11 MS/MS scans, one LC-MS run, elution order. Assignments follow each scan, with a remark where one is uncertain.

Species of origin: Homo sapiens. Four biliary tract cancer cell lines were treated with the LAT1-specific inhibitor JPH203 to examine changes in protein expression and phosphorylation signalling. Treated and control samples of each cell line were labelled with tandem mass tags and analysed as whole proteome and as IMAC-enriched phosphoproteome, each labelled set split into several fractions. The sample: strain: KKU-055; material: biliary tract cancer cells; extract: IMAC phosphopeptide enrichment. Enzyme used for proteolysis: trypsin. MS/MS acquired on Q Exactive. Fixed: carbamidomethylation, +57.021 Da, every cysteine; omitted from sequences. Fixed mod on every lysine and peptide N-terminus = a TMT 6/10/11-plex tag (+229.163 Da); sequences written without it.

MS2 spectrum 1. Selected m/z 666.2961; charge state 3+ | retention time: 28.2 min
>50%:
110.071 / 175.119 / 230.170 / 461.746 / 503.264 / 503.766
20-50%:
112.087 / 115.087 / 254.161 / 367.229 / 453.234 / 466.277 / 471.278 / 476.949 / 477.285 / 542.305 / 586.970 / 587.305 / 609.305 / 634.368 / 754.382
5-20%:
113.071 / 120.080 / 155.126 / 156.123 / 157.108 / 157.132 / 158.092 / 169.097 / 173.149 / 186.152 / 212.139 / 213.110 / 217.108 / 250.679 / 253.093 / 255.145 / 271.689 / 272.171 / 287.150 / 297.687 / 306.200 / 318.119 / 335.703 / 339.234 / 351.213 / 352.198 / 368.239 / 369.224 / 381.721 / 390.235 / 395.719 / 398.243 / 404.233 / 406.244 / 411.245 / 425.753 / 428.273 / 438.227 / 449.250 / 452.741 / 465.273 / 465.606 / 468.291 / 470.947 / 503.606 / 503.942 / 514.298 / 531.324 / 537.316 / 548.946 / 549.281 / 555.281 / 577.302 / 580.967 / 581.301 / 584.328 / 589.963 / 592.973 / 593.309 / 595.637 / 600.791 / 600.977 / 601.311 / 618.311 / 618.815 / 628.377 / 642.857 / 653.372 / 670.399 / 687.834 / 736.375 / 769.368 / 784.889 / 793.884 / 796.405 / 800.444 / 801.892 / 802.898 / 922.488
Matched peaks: 175.119 [y1 +R], 428.273 [y3 +PR], 367.229 [b1 +H], 514.298 [b2 +F], 670.399 [b3 +R], 335.703 [b3^2+], 404.233 [b4^2+ +H], 922.488 [b5 +D], 461.746 [b5^2+], 157.108 [y1-H2O], 158.092 [y1-NH3], 411.245 [y3-NH3], 584.328 [y5-H3PO4], 796.405 [y7-H3PO4], 653.372 [b3-NH3], 395.719 [b4-NH3^2+], 452.741 [b5-H2O^2+], 453.234 [b5-NH3^2+], 503.264 [b6-H3PO4^2+], 609.305 [b8-H3PO4^2+], 339.234 [a1], 110.071 [H immonium], 112.087 [R-NH3 immonium], 120.080 [F immonium], 230.170 [cleaved tag], 503.766 [b6-H3PO4^2+ iso1]
Proposed peptide: HFRHDT[Phospho]PDSS[Phospho]PRR
How sure: likely
Other contenders: HFRHDT[Phospho]PDS[Phospho]SPRR, unlikely
Measured neutral mass: 1995.866 Da

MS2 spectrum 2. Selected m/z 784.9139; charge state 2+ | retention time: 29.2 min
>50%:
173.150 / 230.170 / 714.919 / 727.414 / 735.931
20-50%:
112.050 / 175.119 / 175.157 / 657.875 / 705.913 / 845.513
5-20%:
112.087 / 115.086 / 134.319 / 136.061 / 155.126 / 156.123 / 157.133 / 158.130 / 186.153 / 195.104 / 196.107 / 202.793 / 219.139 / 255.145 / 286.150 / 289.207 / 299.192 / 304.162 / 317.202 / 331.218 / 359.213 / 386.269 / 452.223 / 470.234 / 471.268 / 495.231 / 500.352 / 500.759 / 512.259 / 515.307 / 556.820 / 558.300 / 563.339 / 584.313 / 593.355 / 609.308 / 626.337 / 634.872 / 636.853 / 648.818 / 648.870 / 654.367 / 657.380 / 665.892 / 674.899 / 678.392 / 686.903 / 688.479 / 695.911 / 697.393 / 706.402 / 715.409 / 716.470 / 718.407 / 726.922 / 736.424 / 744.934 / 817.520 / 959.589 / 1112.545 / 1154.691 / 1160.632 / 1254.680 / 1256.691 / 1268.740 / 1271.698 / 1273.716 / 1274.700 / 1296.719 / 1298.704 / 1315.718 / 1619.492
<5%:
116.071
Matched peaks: 175.119 [y1 +R], 304.162 [y2 +E], 359.213 [b1 +E], 716.470 [b2 +K], 845.513 [b3 +E], 286.150 [y2-H2O], 626.337 [y5-H3PO4], 556.820 [y7-H3PO4^2+], 1296.719 [b7-H3PO4], 648.870 [b7-H3PO4^2+], 331.218 [a1], 688.479 [a2], 817.520 [a3], 735.931 [precursor-H3PO4^2+], 112.087 [R-NH3 immonium], 230.170 [cleaved tag]
Proposed peptide: EKEPS[Phospho]RER
How sure: confident
Measured neutral mass: 1567.813 Da; Stretches of unproven order: P4-R6

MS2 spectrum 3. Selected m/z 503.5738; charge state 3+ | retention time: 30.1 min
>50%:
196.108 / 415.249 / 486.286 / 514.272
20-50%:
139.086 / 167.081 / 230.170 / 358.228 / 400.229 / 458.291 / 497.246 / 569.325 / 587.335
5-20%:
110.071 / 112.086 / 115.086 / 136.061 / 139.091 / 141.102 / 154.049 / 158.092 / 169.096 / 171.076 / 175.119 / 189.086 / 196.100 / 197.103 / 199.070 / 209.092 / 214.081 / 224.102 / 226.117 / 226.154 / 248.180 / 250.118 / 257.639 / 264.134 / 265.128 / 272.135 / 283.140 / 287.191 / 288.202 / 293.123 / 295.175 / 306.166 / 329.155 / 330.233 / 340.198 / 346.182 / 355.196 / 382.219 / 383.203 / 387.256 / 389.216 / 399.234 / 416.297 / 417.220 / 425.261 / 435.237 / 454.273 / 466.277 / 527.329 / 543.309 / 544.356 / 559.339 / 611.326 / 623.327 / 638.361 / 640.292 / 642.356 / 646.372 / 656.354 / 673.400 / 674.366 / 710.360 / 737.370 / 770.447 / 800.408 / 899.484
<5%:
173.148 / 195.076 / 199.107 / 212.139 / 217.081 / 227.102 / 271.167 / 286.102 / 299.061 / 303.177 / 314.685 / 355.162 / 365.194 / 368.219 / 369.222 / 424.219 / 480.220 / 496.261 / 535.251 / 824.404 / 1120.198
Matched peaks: 346.182 [y3 +GRN], 417.220 [y4 +A], 514.272 [y5 +P], 257.639 [y5^2+], 611.326 [y6 +P], 306.166 [y6^2+], 287.191 [b1 +G], 358.228 [b2 +A], 415.249 [b3 +G], 486.286 [b4 +A], 587.335 [b5 +T], 674.366 [b6 +S], 272.135 [y2-NH3], 329.155 [y3-NH3], 497.246 [y5-NH3], 737.370 [y8-H3PO4], 824.404 [y9-H3PO4], 569.325 [b5-H2O], 656.354 [b6-H2O], 800.408 [b8-H3PO4], 330.233 [a2], 387.256 [a3], 458.291 [a4], 559.339 [a5], 646.372 [a6], 226.117 [int. PAG], 382.219 [int. PAGR], 112.086 [R-NH3 immonium], 230.170 [cleaved tag]
Proposed peptide: GAGATSGS[Phospho]PPAGRN
How sure: confident
Measured neutral mass: 1507.700 Da; Stretches of unproven order: G7-S8, G12-N14

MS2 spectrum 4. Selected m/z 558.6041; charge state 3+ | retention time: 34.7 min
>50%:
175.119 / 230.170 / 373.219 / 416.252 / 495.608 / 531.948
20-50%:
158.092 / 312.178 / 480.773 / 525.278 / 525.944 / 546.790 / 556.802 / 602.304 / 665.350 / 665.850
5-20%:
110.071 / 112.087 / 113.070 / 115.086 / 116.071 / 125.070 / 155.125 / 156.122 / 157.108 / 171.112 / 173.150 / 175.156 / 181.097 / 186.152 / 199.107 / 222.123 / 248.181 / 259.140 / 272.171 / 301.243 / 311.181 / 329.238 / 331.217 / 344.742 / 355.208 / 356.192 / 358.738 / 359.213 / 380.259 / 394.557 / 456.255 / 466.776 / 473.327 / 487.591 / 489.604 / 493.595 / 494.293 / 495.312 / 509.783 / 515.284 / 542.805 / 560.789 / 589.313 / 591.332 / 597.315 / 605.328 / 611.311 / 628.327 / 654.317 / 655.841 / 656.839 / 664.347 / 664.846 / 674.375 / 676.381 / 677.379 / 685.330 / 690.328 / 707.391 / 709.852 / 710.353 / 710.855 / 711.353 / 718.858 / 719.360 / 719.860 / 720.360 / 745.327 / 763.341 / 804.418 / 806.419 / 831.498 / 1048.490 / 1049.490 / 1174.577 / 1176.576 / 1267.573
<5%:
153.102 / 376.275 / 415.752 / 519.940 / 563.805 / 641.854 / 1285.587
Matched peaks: 175.119 [y1 +R], 373.219 [y3 +PT], 359.213 [b1 +E], 358.738 [b2^2+ +K], 831.498 [b3 +D], 416.252 [b3^2+], 480.773 [b4^2+ +E], 560.789 [b5^2+ +C], 157.108 [y1-H2O], 158.092 [y1-NH3], 259.140 [y2-NH3], 355.208 [y3-H2O], 356.192 [y3-NH3], 456.255 [y4-H3PO4], 745.327 [y6-H3PO4], 602.304 [b6-H3PO4^2+], 331.217 [a1], 525.944 [precursor-H3PO4^3+], 112.087 [R-NH3 immonium], 230.170 [cleaved tag]
Proposed peptide: EKDECT[Phospho]PTR
How sure: confident
Measured neutral mass: 1672.790 Da; Stretches of unproven order: P7-T8

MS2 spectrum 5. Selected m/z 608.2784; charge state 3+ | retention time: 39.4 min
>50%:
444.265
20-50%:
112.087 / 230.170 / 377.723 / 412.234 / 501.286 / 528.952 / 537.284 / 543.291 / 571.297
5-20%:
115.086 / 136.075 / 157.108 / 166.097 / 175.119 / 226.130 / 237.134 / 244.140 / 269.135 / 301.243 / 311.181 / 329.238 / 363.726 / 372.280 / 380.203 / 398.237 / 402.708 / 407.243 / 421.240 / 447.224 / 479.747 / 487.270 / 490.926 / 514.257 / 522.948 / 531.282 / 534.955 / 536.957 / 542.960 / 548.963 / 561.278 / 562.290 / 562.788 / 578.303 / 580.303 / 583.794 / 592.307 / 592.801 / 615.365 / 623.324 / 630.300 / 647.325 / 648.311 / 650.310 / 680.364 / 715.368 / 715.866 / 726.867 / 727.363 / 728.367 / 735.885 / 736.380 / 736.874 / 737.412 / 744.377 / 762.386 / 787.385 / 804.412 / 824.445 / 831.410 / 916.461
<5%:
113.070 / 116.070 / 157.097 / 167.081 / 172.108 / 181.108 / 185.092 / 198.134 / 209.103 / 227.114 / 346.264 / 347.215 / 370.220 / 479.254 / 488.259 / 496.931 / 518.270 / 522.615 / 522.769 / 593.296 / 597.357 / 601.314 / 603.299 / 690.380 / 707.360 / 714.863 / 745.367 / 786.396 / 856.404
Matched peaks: 175.119 [y1 +R], 329.238 [b1 +V], 444.265 [b2 +D], 501.286 [b3 +G], 377.723 [b5^2+ +PR], 157.108 [y1-H2O], 244.140 [y2-H3PO4], 707.360 [y6-H3PO4], 804.412 [y7-H3PO4], 402.708 [y7-H3PO4^2+], 737.412 [b5-NH3], 412.234 [b6-H3PO4^2+], 301.243 [a1], 311.181 [int. GPR], 561.278 [int. PSYGR], 112.087 [R-NH3 immonium], 136.075 [Y immonium], 230.170 [cleaved tag]
Proposed peptide: VDGPRS[Phospho]PSYGRS[Phospho]R
How sure: probable
Measured neutral mass: 1821.813 Da; Stretches of unproven order: P4-R5, S6-S12

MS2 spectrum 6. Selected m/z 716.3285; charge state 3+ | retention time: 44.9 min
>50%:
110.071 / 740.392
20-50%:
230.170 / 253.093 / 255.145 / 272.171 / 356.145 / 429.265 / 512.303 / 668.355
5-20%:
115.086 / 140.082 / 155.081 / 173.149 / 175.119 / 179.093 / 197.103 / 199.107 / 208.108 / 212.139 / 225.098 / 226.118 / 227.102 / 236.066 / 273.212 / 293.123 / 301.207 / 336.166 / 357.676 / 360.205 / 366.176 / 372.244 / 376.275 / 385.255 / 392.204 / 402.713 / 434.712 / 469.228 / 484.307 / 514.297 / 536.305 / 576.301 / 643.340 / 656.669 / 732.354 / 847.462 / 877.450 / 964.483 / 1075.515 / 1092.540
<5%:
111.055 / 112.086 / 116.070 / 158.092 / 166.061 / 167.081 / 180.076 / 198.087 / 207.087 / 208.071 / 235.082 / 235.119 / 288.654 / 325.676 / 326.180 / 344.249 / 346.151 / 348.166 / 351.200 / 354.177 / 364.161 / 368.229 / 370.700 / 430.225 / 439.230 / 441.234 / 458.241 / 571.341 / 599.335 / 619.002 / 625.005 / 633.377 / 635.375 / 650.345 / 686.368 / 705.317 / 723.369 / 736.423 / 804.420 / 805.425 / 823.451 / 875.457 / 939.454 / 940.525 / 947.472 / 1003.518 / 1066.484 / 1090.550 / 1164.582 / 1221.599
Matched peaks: 175.119 [y1 +R], 272.171 [y2 +P], 385.255 [y3 +L], 514.297 [y4 +E], 643.340 [y5 +E], 740.392 [y6 +P], 370.700 [y6^2+], 877.450 [y7 +H], 439.230 [y7^2+], 964.483 [y8 +S], 1092.540 [y9 +Q], 301.207 [b1 +A], 372.244 [b2 +A], 429.265 [b3 +G], 576.301 [b4 +M[Oxidation]], 158.092 [y1-NH3], 255.145 [y2-NH3], 368.229 [y3-NH3], 723.369 [y6-NH3], 430.225 [y7-H2O^2+], 1075.515 [y9-NH3], 512.303 [b4-CH4SO], 599.335 [b5-CH4SO], 732.354 [b6-H3PO4], 273.212 [a1], 344.249 [a2], 155.081 [int. PG], 197.103 [int. SH-CO], 199.107 [int. PE-CO], 207.087 [int. SH-H2O], 225.098 [int. SH], 226.118 [int. PGA], 227.102 [int. PE], 235.119 [int. HP], 346.151 [int. HPE-H2O], 354.177 [int. PGAQ], 356.145 [int. PEE], 364.161 [int. HPE], 469.228 [int. PEEL], 110.071 [H immonium], 112.086 [R-NH3 immonium], 230.170 [cleaved tag]
Proposed peptide: AAGM[Oxidation]SS[Phospho]PGAQSHPEELPR
How sure: likely
Other contenders: AAGM[Oxidation]S[Phospho]SPGAQSHPEELPR, unlikely
Measured neutral mass: 2145.964 Da

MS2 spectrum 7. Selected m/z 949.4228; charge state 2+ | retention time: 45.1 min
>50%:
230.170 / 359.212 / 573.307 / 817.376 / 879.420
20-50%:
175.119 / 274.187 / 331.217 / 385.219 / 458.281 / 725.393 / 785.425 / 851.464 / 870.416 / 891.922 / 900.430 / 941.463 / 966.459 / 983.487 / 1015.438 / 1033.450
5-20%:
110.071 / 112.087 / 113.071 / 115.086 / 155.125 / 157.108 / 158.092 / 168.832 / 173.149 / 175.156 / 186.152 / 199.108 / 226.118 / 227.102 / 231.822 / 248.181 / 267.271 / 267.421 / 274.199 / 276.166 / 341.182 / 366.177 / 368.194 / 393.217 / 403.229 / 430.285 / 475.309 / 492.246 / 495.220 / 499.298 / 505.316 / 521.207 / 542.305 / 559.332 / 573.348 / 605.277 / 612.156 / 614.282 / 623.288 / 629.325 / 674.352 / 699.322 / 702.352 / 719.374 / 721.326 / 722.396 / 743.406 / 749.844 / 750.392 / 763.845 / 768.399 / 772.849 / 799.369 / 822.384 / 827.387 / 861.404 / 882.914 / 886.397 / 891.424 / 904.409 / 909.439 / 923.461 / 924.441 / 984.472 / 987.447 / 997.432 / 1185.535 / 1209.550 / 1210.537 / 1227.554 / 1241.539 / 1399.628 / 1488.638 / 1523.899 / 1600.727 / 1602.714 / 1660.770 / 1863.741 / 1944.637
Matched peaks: 175.119 [y1 +R], 274.187 [y2 +V], 403.229 [y3 +E], 559.332 [y4 +R], 785.425 [y6 +PE], 393.217 [y6^2+], 359.212 [b1 +E], 458.281 [b2 +V], 573.307 [b3 +D], 702.352 [b4 +E], 817.376 [b5 +D], 157.108 [y1-H2O], 158.092 [y1-NH3], 385.219 [y3-H2O], 542.305 [y4-NH3], 768.399 [y6-NH3], 983.487 [y8-H3PO4], 492.246 [y8-H3PO4^2+], 1227.554 [y10-H3PO4], 614.282 [y10-H3PO4^2+], 721.326 [y12-H3PO4^2+], 799.369 [b5-H2O], 886.397 [b6-H3PO4], 1015.438 [b7-H3PO4], 1241.539 [b9-H3PO4], 699.322 [b10-H3PO4^2+], 763.845 [b11-H3PO4^2+], 331.217 [a1], 430.285 [a2], 674.352 [a4], 900.430 [precursor-H3PO4^2+], 199.108 [int. EP-CO], 227.102 [int. EP], 112.087 [R-NH3 immonium], 230.170 [cleaved tag]
Proposed peptide: EVDEDS[Phospho]EPEREVR
How sure: confident
Measured neutral mass: 1896.831 Da; Stretches of unproven order: S6-E7, P8-E9

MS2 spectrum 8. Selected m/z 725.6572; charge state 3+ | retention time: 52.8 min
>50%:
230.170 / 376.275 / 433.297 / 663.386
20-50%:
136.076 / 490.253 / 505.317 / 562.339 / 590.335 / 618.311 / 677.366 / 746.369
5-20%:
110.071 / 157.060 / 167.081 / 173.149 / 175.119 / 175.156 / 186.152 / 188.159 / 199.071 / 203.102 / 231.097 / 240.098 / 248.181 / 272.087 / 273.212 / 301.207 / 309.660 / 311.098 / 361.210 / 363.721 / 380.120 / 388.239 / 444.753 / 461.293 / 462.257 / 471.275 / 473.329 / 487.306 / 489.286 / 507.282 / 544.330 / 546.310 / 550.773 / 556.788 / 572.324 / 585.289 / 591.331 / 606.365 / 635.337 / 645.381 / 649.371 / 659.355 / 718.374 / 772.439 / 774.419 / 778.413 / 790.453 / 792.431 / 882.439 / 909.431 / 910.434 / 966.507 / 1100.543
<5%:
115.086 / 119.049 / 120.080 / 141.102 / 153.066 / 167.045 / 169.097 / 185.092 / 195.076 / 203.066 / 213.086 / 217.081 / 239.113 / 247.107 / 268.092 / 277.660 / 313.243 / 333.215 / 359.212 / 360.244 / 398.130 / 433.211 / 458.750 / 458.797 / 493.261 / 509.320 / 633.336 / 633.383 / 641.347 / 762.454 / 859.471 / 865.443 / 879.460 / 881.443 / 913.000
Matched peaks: 376.275 [y1 +K], 433.297 [y2 +G], 562.339 [y3 +E], 663.386 [y4 +T], 792.431 [y5 +E], 879.460 [y6 +S], 301.207 [b1 +A], 388.239 [b2 +S], 489.286 [b3 +T], 590.335 [b4 +T], 677.366 [b5 +S], 790.453 [b6 +L], 544.330 [y3-H2O], 645.381 [y4-H2O], 774.419 [y5-H2O], 471.275 [b3-H2O], 572.324 [b4-H2O], 659.355 [b5-H2O], 772.439 [b6-H2O], 859.471 [b7-H3PO4], 273.212 [a1], 360.244 [a2], 461.293 [a3], 649.371 [a5], 762.454 [a6], 185.092 [int. TT-H2O], 199.071 [int. SE-H2O], 203.066 [int. DS], 203.102 [int. TT], 213.086 [int. ET-H2O], 217.081 [int. SE], 231.097 [int. ET], 230.170 [cleaved tag]
Proposed peptide: ASTTSLS[Phospho]GS[Phospho]DSETEGK
How sure: probable
Measured neutral mass: 2173.950 Da; Stretches of unproven order: S7-D10

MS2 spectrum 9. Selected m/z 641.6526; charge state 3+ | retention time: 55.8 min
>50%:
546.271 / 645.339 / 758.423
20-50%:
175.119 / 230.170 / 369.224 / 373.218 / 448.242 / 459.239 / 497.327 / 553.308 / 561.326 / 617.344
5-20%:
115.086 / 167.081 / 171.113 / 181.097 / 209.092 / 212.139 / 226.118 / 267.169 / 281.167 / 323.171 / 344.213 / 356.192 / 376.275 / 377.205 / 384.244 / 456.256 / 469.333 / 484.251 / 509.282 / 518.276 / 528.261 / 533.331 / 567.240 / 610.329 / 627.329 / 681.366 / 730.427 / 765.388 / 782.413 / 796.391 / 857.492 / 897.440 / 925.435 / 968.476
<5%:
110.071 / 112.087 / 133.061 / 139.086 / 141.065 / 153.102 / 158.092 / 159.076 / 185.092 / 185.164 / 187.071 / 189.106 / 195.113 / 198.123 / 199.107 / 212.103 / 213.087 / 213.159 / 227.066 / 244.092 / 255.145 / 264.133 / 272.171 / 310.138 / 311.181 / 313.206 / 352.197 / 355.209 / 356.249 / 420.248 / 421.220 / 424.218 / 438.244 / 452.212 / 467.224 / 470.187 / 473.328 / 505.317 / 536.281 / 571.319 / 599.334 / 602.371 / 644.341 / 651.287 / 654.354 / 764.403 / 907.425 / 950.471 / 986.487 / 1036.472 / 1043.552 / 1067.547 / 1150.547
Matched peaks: 175.119 [y1 +R], 373.218 [y3 +PT], 651.287 [y5 +PT[Phospho]], 344.213 [b1 +N], 459.239 [b2 +D], 546.271 [b3 +S], 645.339 [b4 +V], 758.423 [b5 +I], 857.492 [b6 +V], 1043.552 [b8 +AD], 158.092 [y1-NH3], 355.209 [y3-H2O], 356.192 [y3-NH3], 456.256 [y4-H3PO4], 553.308 [y5-H3PO4], 654.354 [y6-H3PO4], 782.413 [y7-H3PO4], 897.440 [y8-H3PO4], 968.476 [y9-H3PO4], 1067.547 [y10-H3PO4], 528.261 [b3-H2O], 627.329 [b4-H2O], 518.276 [a3], 617.344 [a4], 730.427 [a5], 159.076 [int. AD-CO], 171.113 [int. VA], 181.097 [int. TP-H2O], 185.164 [int. VI-CO], 187.071 [int. AD], 199.107 [int. TP], 213.159 [int. VI], 244.092 [int. DQ], 112.087 [R-NH3 immonium], 230.170 [cleaved tag]
Proposed peptide: NDSVIVADQTPT[Phospho]PTR
How sure: probable
Measured neutral mass: 1921.936 Da; Stretches of unproven order: A7-D8, Q9-T10, P11-T12, P13-T14

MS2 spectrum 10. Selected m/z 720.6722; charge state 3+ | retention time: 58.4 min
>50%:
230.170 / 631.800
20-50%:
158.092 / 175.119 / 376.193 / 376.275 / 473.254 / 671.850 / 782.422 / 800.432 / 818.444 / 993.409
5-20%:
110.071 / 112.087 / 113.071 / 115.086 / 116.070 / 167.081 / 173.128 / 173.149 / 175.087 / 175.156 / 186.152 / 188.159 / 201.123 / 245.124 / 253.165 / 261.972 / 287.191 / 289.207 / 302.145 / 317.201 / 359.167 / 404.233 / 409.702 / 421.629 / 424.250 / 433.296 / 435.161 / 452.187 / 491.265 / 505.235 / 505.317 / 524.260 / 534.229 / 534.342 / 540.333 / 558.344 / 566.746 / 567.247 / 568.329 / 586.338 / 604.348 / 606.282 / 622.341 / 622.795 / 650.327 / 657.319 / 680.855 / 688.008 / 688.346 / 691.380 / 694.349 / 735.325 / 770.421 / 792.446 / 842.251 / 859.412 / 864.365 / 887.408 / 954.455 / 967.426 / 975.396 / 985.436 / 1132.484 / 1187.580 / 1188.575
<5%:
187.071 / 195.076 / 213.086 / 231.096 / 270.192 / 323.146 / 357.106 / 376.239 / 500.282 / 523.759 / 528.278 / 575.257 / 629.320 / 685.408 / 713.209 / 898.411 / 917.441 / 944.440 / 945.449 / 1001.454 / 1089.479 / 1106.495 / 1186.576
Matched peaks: 175.119 [y1 +R], 376.193 [y4 +GGS], 505.235 [y5 +E], 606.282 [y6 +T], 735.325 [y7 +E], 864.365 [y8 +E], 993.409 [y9 +E], 575.257 [y10^2+ +R], 631.800 [y11^2+ +I], 317.201 [b1 +S], 404.233 [b2 +S], 898.411 [b6], 158.092 [y1-NH3], 245.124 [y2-NH3], 302.145 [y3-NH3], 359.167 [y4-NH3], 975.396 [y9-H2O], 1132.484 [y10-NH3], 566.746 [y10-NH3^2+], 622.795 [y11-H2O^2+], 473.254 [b3-H3PO4], 586.338 [b4-H3PO4], 685.408 [b5-H3PO4], 800.432 [b6-H3PO4], 289.207 [a1], 376.239 [a2], 688.008 [precursor-H3PO4^3+], 187.071 [int. EG], 213.086 [int. ET-H2O], 231.096 [int. ET], 270.192 [int. IR], 528.278 [int. IREE], 112.087 [R-NH3 immonium], 230.170 [cleaved tag], 567.247 [y10-NH3^2+ iso1]
Proposed peptide: SSS[Phospho]LVDIREEETEGGSR
How sure: probable
Measured neutral mass: 2158.995 Da; Stretches of unproven order: S3-D6, G14-S16

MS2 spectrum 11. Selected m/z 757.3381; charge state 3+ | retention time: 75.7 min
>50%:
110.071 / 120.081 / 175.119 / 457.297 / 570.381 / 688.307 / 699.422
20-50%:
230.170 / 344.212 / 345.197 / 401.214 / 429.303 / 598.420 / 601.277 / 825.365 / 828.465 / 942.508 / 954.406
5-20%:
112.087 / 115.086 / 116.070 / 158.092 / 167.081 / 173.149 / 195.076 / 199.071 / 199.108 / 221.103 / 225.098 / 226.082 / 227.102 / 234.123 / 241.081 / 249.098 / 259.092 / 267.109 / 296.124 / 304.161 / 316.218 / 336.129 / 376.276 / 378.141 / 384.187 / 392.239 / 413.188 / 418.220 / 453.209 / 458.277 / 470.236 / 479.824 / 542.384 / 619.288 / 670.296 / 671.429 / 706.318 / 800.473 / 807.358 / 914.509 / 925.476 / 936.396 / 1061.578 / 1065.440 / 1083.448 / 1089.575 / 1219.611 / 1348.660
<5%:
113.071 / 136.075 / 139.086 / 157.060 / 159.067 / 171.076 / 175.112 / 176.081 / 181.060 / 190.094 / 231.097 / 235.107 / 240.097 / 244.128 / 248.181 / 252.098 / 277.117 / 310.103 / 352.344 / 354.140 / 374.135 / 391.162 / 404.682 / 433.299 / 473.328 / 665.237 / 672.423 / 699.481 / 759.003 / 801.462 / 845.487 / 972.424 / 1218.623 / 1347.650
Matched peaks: 175.119 [y1 +R], 304.161 [y2 +E], 401.214 [y3 +P], 344.212 [b1 +N], 457.297 [b2 +L], 570.381 [b3 +L], 699.422 [b4 +E], 828.465 [b5 +E], 942.508 [b6 +N], 1089.575 [b7 +F], 1218.623 [b8 +E], 1347.650 [b9 +E], 158.092 [y1-NH3], 384.187 [y3-NH3], 470.236 [y4-H3PO4], 601.277 [y5-H3PO4], 688.307 [y6-H3PO4], 825.365 [y7-H3PO4], 413.188 [y7-H3PO4^2+], 954.406 [y8-H3PO4], 1083.448 [y9-H3PO4], 925.476 [b6-NH3], 316.218 [a1], 429.303 [a2], 542.384 [a3], 671.429 [a4], 800.473 [a5], 914.509 [a6], 1061.578 [a7], 199.108 [int. PE-CO], 225.098 [int. HS], 227.102 [int. PE], 231.097 [int. EE-CO], 241.081 [int. EE-H2O], 249.098 [int. EH-H2O], 259.092 [int. EE], 267.109 [int. EH], 277.117 [int. FE], 336.129 [int. EHS-H2O], 354.140 [int. EHS], 391.162 [int. ENF], 110.071 [H immonium], 112.087 [R-NH3 immonium], 120.081 [F immonium], 230.170 [cleaved tag], 1348.660 [b9 iso1]
Proposed peptide: NLLEENFEEHSMS[Phospho]PER
How sure: probable
Measured neutral mass: 2268.992 Da; Stretches of unproven order: H10-S13